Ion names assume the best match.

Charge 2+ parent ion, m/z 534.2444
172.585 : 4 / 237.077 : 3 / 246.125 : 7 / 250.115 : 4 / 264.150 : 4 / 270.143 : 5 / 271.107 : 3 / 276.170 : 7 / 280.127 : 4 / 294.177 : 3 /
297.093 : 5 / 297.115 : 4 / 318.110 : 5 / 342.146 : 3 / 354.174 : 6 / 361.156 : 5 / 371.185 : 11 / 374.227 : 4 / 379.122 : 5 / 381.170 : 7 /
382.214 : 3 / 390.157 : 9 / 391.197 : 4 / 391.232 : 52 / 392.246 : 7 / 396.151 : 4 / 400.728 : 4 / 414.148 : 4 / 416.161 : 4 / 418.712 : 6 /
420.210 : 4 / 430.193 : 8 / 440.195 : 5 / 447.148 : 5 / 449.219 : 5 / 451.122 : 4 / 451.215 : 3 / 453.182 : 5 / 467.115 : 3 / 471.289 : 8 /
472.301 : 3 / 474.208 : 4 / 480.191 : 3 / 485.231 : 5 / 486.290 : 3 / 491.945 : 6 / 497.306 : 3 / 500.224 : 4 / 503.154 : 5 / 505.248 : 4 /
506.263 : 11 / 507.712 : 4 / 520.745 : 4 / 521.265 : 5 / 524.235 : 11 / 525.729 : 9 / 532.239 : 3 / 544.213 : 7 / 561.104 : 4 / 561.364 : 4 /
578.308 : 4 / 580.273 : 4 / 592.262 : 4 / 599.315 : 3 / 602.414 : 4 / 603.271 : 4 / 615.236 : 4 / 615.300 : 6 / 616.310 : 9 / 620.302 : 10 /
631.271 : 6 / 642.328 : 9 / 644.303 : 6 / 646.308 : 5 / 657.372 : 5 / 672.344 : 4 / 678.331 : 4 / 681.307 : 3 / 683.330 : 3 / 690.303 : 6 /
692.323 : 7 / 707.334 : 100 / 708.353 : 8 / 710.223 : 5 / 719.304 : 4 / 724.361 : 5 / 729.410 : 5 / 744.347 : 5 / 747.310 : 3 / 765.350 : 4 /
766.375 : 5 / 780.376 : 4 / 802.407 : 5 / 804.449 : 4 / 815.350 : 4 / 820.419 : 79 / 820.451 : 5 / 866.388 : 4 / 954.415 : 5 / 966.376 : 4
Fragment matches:
m/z 294.177: y2 +FK
m/z 391.232: y3 +P
m/z 506.263: y4 +D
m/z 620.302: y5 +N
m/z 707.334: y6 +S
m/z 354.174: y6(2+)
m/z 820.419: y7 +L
m/z 361.156: b3 +SC(+57.02)L
m/z 276.170: y2-H2O
m/z 603.271: y5-NH3
m/z 690.303: y6-NH3
m/z 802.407: y7-H2O
m/z 544.213: b5-H2O
m/z 525.729: precursor-NH3(2+)
m/z 430.193: LSND internal
ID: SC(+57.02)LSNDPFK (confidence 99%)
Modifications: carbamidomethylation on C2; Molecular formula: C45H70N12O16S; Calculated mass: 1066.4753 Da; Explained intensity: 43%; Bond coverage: 6 of 8; Stretches of unproven order: S1-C2, F8-K9

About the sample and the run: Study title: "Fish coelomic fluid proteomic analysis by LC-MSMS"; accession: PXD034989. The enzyme used for digestion was trypsin. Data were collected on timsTOF Pro.